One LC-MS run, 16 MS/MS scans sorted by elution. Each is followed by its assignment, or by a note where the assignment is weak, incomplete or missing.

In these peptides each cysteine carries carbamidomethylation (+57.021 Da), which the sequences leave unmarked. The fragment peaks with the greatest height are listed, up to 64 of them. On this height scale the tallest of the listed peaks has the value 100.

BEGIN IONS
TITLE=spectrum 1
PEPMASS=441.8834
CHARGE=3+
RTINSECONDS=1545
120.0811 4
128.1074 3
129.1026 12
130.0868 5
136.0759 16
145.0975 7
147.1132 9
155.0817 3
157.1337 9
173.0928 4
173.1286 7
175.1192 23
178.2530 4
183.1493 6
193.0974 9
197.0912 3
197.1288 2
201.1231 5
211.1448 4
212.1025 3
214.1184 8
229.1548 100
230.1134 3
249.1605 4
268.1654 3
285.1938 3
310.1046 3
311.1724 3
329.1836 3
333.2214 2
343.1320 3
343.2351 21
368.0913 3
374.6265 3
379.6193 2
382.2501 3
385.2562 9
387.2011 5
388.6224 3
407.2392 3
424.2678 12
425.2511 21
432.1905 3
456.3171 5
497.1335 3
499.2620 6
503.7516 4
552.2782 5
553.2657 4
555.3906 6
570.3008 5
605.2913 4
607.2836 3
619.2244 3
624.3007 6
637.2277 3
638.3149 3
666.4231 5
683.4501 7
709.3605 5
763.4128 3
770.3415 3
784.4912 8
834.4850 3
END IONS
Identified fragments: 175.1192 y1; 387.2011 y3; 763.4128 y6; 503.7516 y8++; 552.2782 y9++; 193.0974 a2; 120.0811 immonium F; 136.0759 immonium Y
Putative IDs:
1. GYPDQTFKPDR (medium)

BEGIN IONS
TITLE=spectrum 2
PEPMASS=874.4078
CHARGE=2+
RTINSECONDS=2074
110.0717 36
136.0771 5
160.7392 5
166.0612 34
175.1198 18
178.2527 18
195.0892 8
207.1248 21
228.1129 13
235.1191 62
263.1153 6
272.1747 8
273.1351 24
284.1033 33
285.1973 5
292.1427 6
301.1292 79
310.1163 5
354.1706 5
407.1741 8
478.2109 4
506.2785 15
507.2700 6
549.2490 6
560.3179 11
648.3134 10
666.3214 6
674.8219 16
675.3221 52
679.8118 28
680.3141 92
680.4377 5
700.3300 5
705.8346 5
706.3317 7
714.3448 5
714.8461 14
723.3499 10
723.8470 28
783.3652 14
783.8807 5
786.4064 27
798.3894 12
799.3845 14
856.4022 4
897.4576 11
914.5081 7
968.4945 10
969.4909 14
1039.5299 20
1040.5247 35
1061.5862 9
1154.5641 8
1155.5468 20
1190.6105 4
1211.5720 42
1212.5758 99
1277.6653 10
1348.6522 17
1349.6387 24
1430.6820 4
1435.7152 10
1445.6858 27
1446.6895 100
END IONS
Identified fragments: 175.1198 y1; 506.2785 y4; 798.3894 y6; 897.4576 y7; 968.4945 y8; 1039.5299 y9; 1154.5641 y10; 1211.5720 y11; 1348.6522 y12; 674.8219 y12++; 1445.6858 y13; 723.3499 y13++; 301.1292 b2; 666.3214 y12-NH3++; 714.3448 y13-H2O++; 714.8461 y13-NH3++; 783.3652 y14-NH3++; 273.1351 a2; 292.1427 int. PHG; 310.1163 int. HGD; 478.2109 int. PHGDA; 549.2490 int. PHGDAA; 110.0717 immonium H; 136.0771 immonium Y; 675.3221 y12++ isotope; 723.8470 y13++ isotope; 969.4909 y8 isotope; 1040.5247 y9 isotope; 1212.5758 y11 isotope; 1446.6895 y13 isotope
Putative IDs:
1. YHPHGDAAVYETMVR via the M+2 peak (high)
Modifications: none
Cleavages seen: 10 of 14

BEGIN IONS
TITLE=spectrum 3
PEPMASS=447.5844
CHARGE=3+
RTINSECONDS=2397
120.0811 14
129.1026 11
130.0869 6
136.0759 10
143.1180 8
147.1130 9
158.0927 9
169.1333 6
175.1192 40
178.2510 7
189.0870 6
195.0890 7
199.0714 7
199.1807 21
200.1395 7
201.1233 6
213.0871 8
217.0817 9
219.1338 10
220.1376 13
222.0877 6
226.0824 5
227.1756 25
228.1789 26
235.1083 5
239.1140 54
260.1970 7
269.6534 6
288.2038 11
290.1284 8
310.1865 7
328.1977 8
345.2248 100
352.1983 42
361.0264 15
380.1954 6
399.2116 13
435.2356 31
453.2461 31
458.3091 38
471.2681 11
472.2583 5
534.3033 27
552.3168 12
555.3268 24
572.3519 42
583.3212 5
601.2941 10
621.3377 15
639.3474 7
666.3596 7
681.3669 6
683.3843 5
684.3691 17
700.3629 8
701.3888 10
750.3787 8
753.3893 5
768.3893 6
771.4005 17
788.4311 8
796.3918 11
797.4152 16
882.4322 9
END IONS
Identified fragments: 175.1192 y1; 288.2038 y2; 345.2248 y3; 458.3091 y4; 572.3519 y5; 701.3888 y6; 788.4311 y7; 239.1140 b2; 352.1983 b3; 453.2461 b4; 552.3168 b5; 639.3474 b6; 768.3893 b7; 882.4322 b8; 158.0927 y1-NH3; 328.1977 y3-NH3; 555.3268 y5-NH3; 683.3843 y6-H2O; 684.3691 y6-NH3; 771.4005 y7-NH3; 435.2356 b4-H2O; 534.3033 b5-H2O; 621.3377 b6-H2O; 750.3787 b7-H2O; 189.0870 int. SE-CO; 199.0714 int. SE-H2O; 201.1233 int. TV; 217.0817 int. SE
Putative IDs:
1. THITVSENLGLR via the M+1 peak (high)
Modifications: none
Cleavages seen: 10 of 11

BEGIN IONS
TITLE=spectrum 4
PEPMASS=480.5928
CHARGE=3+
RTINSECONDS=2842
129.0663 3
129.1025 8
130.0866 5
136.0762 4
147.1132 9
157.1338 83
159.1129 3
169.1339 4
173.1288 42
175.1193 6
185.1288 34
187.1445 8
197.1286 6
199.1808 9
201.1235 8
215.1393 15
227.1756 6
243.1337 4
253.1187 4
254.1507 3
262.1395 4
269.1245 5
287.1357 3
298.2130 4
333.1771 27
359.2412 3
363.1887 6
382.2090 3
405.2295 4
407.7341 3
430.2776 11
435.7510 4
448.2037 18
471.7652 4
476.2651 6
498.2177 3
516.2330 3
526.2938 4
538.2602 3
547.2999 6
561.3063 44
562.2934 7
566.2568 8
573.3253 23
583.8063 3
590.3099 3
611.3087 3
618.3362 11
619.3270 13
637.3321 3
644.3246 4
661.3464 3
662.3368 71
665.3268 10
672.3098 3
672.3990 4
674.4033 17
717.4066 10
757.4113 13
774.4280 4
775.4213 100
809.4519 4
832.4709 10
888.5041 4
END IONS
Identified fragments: 147.1132 y1; 262.1395 y2; 363.1887 y3; 573.3253 y5; 672.3990 y6; 809.4519 y7; 405.2295 y7++; 526.2938 y9++; 583.8063 y10++; 619.3270 y11++; 201.1235 b2; 129.1025 y1-H2O; 130.0866 y1-NH3; 254.1507 b3-H2O; 611.3087 b6-H2O; 637.3321 b12-H2O++; 173.1288 a2
Putative IDs:
1. TVADLEHVPLTDK via the M+2 peak (high)
Modifications: none
Cleavages seen: 9 of 12

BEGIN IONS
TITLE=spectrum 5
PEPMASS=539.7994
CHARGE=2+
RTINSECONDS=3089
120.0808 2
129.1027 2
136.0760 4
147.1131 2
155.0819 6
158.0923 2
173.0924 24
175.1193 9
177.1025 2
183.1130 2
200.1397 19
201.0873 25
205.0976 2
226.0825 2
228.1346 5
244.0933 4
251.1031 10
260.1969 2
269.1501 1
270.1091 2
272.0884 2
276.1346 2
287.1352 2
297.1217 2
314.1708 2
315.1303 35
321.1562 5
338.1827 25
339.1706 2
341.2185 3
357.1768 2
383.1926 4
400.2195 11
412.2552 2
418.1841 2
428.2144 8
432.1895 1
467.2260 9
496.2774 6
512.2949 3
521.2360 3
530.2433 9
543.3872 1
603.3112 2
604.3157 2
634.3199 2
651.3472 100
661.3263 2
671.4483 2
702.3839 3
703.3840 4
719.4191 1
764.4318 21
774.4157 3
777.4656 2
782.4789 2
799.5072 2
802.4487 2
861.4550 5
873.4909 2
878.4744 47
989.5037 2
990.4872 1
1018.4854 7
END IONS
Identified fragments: 147.1131 y1; 260.1969 y2; 543.3872 y5; 671.4483 y6; 799.5072 y7; 129.1027 y1-H2O; 782.4789 y7-NH3; 251.1031 a2; 136.0760 immonium Y
Putative IDs:
1. DYQQALVIK via the M+1 peak (medium)

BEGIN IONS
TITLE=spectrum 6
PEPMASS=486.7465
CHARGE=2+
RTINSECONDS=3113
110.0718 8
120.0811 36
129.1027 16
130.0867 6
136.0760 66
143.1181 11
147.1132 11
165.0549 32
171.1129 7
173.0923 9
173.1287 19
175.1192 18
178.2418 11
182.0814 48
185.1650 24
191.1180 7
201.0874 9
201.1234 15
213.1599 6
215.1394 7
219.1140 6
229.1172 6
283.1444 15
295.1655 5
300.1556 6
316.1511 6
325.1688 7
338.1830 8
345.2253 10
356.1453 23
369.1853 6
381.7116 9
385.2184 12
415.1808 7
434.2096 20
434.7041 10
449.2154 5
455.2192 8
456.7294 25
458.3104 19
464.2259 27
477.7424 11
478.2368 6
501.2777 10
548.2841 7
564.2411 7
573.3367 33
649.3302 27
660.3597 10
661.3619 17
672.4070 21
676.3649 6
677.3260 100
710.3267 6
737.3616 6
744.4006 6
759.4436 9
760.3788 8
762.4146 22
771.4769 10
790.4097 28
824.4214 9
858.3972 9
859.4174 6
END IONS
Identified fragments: 182.0814 y1; 295.1655 y2; 858.3972 y6; 229.1172 b2; 385.2184 b3; 548.2841 b4; 677.3260 b5; 790.4097 b6; 201.1234 a2; 649.3302 a5; 762.4146 a6; 449.2154 int. RYE; 564.2411 int. DRYE; 136.0760 immonium Y
Putative IDs:
1. LDRYELY via the M+1 peak (high)
Modifications: none
Cleavages seen: 6 of 6

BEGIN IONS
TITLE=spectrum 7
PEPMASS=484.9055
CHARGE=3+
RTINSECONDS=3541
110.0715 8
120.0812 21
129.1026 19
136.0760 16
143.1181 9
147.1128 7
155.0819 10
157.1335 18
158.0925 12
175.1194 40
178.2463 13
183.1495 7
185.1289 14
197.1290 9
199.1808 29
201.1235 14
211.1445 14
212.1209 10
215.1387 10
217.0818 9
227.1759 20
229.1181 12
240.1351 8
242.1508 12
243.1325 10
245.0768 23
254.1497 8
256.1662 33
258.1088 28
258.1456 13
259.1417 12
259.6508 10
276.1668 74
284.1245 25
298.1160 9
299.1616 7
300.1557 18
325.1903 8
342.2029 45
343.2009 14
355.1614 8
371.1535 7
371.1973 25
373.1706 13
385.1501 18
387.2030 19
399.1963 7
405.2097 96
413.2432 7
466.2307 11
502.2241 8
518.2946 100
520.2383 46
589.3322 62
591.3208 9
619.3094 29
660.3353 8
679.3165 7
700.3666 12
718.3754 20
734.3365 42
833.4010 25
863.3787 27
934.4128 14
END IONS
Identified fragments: 175.1194 y1; 276.1668 y2; 405.2097 y3; 518.2946 y4; 259.6508 y4++; 589.3322 y5; 718.3754 y6; 833.4010 y7; 258.1456 b2; 373.1706 b3; 520.2383 b4; 619.3094 b5; 734.3365 b6; 863.3787 b7; 934.4128 b8; 158.0925 y1-NH3; 259.1417 y2-NH3; 387.2030 y3-H2O; 700.3666 y6-H2O; 240.1351 b2-H2O; 355.1614 b3-H2O; 157.1335 int. AL-CO; 185.1289 int. AL; 215.1387 int. LE-CO; 217.0818 int. ED-CO; 243.1325 int. LE; 245.0768 int. ED; 120.0812 immonium F
Putative IDs:
1. KEDFVDEALETR via the M+1 peak (high)
Modifications: none
Cleavages seen: 10 of 11

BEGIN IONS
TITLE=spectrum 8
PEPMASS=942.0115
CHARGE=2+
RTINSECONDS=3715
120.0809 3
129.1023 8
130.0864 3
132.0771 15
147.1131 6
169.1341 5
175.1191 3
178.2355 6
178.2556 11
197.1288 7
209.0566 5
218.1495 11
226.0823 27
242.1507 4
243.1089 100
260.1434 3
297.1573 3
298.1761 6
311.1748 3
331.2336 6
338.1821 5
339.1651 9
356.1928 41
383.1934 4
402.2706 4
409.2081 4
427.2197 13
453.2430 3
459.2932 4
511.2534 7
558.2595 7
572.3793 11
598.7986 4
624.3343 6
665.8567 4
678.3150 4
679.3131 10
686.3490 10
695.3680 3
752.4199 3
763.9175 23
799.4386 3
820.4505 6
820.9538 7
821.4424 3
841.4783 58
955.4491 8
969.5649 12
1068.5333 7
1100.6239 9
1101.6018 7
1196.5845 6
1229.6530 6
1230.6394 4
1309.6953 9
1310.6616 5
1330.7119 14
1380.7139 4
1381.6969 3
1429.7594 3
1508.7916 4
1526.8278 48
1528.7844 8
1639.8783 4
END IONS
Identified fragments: 147.1131 y1; 218.1495 y2; 331.2336 y3; 402.2706 y4; 459.2932 y5; 572.3793 y6; 841.4783 y9; 969.5649 y10; 1100.6239 y11; 1229.6530 y12; 1330.7119 y13; 665.8567 y13++; 1429.7594 y14; 1526.8278 y15; 763.9175 y15++; 820.4505 y16++; 243.1089 b2; 356.1928 b3; 453.2430 b4; 129.1023 y1-H2O; 130.0864 y1-NH3; 226.0823 b2-NH3; 338.1821 b3-H2O; 339.1651 b3-NH3; 169.1341 int. PV-CO; 197.1288 int. PV; 242.1507 int. QL; 260.1434 int. MK; 298.1761 int. PVT; 383.1934 int. PGDI; 427.2197 int. PVTE; 511.2534 int. PGDIGA; 558.2595 int. PVTEM; 820.9538 y16++ isotope
Putative IDs:
1. NQLPVTEMKPGDIGAIAK via the M+1 peak (high)
Modifications: none
Cleavages seen: 14 of 17

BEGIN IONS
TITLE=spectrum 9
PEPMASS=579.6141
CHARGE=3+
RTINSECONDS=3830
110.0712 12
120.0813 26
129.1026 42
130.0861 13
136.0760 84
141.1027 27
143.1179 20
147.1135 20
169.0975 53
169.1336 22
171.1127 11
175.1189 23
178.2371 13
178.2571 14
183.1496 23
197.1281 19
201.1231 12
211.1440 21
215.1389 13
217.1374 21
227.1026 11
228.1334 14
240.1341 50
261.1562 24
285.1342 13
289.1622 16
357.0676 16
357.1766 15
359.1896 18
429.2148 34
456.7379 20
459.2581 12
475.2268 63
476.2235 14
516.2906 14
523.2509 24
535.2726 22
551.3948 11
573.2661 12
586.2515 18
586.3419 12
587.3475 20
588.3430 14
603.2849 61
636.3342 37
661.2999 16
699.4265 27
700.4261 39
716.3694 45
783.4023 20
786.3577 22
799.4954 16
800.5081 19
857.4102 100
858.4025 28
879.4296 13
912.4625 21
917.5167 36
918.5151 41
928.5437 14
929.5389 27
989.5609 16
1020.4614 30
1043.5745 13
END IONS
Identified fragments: 175.1189 y1; 289.1622 y3; 475.2268 y5; 603.2849 y6; 716.3694 y7; 879.4296 y8; 285.1342 b2; 786.3577 b6; 1020.4614 b8; 573.2661 int. PEFQA; 110.0712 immonium H; 120.0813 immonium F; 136.0760 immonium Y
Putative IDs:
1. FHPEFQAYLQGEGGR via the M+1 peak (high)
Modifications: none
Cleavages seen: 8 of 14

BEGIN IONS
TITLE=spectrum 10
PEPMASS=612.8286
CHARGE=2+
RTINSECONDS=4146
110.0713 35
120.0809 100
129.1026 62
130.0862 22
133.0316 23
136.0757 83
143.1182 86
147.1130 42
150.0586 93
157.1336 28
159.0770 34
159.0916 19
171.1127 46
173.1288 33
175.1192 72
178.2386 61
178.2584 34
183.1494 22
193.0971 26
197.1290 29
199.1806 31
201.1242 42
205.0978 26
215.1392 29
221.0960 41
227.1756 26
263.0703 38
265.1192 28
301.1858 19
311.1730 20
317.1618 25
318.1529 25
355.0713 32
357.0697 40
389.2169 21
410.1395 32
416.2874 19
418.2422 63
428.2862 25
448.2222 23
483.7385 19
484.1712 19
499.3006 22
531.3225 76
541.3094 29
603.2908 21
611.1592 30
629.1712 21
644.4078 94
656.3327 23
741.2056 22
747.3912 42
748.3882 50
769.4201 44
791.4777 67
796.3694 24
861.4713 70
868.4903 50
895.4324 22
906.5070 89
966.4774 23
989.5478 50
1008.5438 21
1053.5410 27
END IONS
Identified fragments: 175.1192 y1; 418.2422 y4; 531.3225 y5; 644.4078 y6; 791.4777 y7; 906.5070 y8; 1053.5410 y9; 171.1127 b2; 318.1529 b3; 989.5478 y9-CH4SO; 143.1182 a2; 410.1395 int. M[Oxidation]DF; 120.0809 immonium F
Putative IDs:
1. AVM[Oxidation]DFLITAAR via the M+1 peak (high)
Modifications: oxidation on M3
Cleavages seen: 7 of 10

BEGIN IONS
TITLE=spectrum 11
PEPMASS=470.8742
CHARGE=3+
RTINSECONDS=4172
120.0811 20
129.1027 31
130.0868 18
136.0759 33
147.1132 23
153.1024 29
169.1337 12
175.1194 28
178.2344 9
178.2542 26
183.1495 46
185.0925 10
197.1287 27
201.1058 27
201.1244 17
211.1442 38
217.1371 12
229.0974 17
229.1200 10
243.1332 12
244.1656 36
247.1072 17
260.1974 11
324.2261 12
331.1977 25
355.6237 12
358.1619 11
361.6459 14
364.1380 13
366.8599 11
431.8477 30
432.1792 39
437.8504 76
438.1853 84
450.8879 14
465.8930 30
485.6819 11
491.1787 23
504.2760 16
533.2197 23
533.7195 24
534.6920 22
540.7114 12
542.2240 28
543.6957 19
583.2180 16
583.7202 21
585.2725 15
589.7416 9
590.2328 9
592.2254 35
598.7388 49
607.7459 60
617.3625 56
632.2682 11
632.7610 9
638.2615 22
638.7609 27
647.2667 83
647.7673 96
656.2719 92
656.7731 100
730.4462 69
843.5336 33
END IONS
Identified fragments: 147.1132 y1; 244.1656 y2; 331.1977 y3; 485.6819 y9++; 542.2240 y10++; 607.7459 y11++; 656.2719 y12++; 437.8504 y12+++; 197.1287 b2; 129.1027 y1-H2O; 130.0868 y1-NH3; 533.2197 y10-H2O++; 598.7388 y11-H2O++; 647.2667 y12-H2O++; 169.1337 a2; 438.1853 y12+++ isotope; 533.7195 y10-H2O++ isotope; 647.7673 y12-H2O++ isotope; 656.7731 y12++ isotope
Putative IDs:
1. VPMLGADGWDSPK, carrying a calcium ion in place of two protons (+37.947 Da) at an undetermined site (fairly high)

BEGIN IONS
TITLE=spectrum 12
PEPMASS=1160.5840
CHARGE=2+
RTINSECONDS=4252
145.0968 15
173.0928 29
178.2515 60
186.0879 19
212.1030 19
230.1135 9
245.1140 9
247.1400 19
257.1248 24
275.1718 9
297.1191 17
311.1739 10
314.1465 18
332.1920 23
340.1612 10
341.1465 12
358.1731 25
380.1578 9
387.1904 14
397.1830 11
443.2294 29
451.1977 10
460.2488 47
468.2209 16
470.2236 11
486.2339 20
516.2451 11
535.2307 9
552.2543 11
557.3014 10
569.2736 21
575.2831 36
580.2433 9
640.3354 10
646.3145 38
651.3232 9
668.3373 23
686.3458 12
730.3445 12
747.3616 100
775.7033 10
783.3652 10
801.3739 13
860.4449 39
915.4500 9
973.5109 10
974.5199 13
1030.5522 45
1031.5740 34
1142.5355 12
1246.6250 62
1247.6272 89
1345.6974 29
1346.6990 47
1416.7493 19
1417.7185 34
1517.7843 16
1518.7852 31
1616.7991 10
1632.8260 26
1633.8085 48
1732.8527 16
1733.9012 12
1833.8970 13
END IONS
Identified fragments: 275.1718 y2; 332.1920 y3; 460.2488 y4; 575.2831 y5; 646.3145 y6; 747.3616 y7; 860.4449 y8; 1030.5522 y10; 1246.6250 y12; 1345.6974 y13; 1416.7493 y14; 1517.7843 y15; 1632.8260 y16; 173.0928 b2; 230.1135 b3; 358.1731 b4; 486.2339 b5; 686.3458 b7; 801.3739 b8; 443.2294 y4-NH3; 730.3445 y7-NH3; 212.1030 b3-H2O; 340.1612 b4-H2O; 341.1465 b4-NH3; 468.2209 b5-H2O; 569.2736 b6-H2O; 668.3373 b7-H2O; 783.3652 b8-H2O; 1142.5355 b12-NH3; 145.0968 a2; 186.0879 int. GQ; 257.1248 int. QQ; 314.1465 int. GQQ; 387.1904 int. VDTA; 1247.6272 y12 isotope; 1346.6990 y13 isotope; 1518.7852 y15 isotope
Putative IDs:
1. TAGQQTVDTAVSEGLITADQGQK via the M+2 peak (high)
Modifications: none
Cleavages seen: 17 of 22

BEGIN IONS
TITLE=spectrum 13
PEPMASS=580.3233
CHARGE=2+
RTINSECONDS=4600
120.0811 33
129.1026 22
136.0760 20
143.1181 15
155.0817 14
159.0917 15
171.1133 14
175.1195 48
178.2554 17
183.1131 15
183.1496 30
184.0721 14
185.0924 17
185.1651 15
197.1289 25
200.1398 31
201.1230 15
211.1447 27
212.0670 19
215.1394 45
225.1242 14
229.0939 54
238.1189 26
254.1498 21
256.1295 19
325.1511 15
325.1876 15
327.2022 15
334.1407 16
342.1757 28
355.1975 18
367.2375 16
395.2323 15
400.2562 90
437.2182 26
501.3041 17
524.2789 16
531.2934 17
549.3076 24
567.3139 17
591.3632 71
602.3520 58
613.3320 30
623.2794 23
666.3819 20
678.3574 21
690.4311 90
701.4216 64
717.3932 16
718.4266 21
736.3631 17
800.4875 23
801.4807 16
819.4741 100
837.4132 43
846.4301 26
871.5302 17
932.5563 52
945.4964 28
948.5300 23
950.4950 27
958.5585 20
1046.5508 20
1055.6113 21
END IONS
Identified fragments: none made
Putative IDs: no reliable match

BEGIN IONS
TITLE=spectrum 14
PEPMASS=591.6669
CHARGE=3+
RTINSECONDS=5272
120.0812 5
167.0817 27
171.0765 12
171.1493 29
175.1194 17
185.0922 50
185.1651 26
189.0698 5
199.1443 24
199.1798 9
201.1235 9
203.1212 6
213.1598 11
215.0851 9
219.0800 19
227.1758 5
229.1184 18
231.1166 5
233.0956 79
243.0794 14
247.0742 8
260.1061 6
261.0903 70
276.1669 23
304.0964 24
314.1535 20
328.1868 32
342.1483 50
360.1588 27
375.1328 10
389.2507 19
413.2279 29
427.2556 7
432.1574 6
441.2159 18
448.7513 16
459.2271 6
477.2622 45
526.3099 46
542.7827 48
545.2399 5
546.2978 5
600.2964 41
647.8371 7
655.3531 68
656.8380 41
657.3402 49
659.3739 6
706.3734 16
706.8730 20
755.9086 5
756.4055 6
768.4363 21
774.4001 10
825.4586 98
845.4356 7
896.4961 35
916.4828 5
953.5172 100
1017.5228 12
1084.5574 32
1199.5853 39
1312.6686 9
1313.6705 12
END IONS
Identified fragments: 175.1194 y1; 659.3739 y5; 774.4001 y6; 845.4356 y7; 916.4828 y8; 1017.5228 y9; 227.1758 b2; 1313.6705 y12-H2O; 657.3402 y12-H2O++; 199.1798 a2
Putative IDs:
1. IIITNTVTAADIEELR via the M+1 peak (fairly high)
Modifications: none
Cleavages seen: 7 of 15

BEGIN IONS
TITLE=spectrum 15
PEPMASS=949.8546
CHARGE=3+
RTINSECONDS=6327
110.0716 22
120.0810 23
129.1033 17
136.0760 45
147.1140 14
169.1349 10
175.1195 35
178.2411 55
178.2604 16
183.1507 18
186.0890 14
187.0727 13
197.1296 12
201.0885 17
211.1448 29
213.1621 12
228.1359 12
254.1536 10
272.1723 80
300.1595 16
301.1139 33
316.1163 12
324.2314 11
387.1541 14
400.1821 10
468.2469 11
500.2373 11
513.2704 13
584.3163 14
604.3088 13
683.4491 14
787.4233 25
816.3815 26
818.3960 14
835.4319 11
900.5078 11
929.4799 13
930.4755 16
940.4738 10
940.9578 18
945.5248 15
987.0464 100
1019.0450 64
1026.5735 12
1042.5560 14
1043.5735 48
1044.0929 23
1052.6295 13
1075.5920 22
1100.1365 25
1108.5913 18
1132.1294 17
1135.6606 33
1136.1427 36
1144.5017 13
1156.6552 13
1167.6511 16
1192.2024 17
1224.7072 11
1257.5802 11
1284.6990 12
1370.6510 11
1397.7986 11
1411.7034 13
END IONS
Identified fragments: 175.1195 y1; 1026.5735 y9; 1019.0450 y19++; 1075.5920 y20++; 1132.1294 y21++; 1167.6511 y22++; 301.1139 b3; 400.1821 b4; 513.2704 b5; 987.0464 y19-CH4SO++; 1100.1365 y21-CH4SO++
Putative IDs:
1. DGQVLALLPLPIAGLM[Oxidation]SDRPVEEVAAR via the M+1 peak (fairly high)
Modifications: oxidation on M16
Cleavages seen: 8 of 26

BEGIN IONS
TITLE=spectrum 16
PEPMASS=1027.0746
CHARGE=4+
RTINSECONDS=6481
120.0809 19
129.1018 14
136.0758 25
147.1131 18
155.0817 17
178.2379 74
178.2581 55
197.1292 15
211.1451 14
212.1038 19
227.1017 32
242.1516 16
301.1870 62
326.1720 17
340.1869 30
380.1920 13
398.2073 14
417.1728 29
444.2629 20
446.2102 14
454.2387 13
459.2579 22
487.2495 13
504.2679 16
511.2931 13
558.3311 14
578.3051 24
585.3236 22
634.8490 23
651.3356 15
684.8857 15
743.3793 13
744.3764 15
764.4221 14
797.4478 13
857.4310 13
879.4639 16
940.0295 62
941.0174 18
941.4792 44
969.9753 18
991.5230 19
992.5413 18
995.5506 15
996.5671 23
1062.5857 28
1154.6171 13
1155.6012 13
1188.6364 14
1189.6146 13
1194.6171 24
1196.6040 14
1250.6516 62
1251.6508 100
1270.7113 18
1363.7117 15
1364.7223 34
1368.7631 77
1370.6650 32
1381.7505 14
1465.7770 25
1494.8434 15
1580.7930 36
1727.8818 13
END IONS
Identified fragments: 995.5506 y9; 1368.7631 y12; 684.8857 y12++; 940.0295 y18++; 585.3236 b6; 996.5671 b10; 1494.8434 b15; 197.1292 b2-H2O; 454.2387 b5-H2O; 120.0809 immonium F; 136.0758 immonium Y
Putative IDs:
1. LTGAEIIVQALQAEGVDTVFGIPGGSVLPLYHELAVASIR via the M+1 peak (low)

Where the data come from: Source species: Moorella thermoacetica ATCC 39073. Peptides were produced with trypsin as the protease. Fragment spectra were generated by HCD and measured on Orbitrap Fusion Lumos.